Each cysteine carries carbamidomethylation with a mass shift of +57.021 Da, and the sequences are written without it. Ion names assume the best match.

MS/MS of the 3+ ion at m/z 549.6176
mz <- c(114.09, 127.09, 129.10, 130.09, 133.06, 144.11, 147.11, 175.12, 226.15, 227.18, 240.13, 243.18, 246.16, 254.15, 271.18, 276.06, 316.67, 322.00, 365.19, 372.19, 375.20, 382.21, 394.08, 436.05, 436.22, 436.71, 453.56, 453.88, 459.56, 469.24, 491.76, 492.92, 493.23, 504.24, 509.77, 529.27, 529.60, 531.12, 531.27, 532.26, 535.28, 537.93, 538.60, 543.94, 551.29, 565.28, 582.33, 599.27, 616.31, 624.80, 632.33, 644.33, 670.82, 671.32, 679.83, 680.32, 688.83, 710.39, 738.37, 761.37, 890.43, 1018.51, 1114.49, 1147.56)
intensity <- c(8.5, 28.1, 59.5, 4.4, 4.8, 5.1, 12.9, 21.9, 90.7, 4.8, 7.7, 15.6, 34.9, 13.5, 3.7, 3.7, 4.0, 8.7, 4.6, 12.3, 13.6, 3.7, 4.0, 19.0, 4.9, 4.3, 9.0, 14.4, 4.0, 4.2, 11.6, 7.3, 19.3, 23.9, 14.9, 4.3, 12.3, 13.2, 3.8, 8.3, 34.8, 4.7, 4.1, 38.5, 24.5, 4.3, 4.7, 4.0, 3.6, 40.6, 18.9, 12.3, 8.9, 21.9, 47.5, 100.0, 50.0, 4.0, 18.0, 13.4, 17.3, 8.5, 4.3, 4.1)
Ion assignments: y1 = 175.12 | y2 = 246.16 | y3 = 375.20 | y4 = 504.24 | y5 = 632.33 | y5^2 = 316.67 | y6 = 761.37 | y7 = 890.43 | y8 = 1018.51 | y8^2 = 509.77 | y9 = 1147.56 | y10^2 = 624.80 | y11^2 = 688.83 | y11^3 = 459.56 | y12^2 = 738.37 | b2 = 271.18 | y6-H2O^2 = 372.19 | y7-H2O^2 = 436.71 | y9-H2O^2 = 565.28 | y11-H2O^2 = 679.83 | y11-NH3^2 = 680.32 | b2-NH3 = 254.15 | b2-H2O^2 = 127.09 | b3-NH3 = 382.21 | a1 = 144.11 | a2 = 243.18 | p-NH3^3 = 543.94
Sequence: [Carbamyl]-KVQTEKEEKEEAR
Confidence: almost certain
Modified residues: carbamylation on the N-terminus; Explained intensity: 54%; Cleavages seen: 12 of 12; Source protein: Pre-mRNA-processing factor 40 homolog A (PRPF40A, O75400); Organism: Homo sapiens; Neutral mass: 1645.831 Da; Order not shown by the fragments: none

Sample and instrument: The analysed material came from Homo sapiens. MS2 fragmentation method: HCD.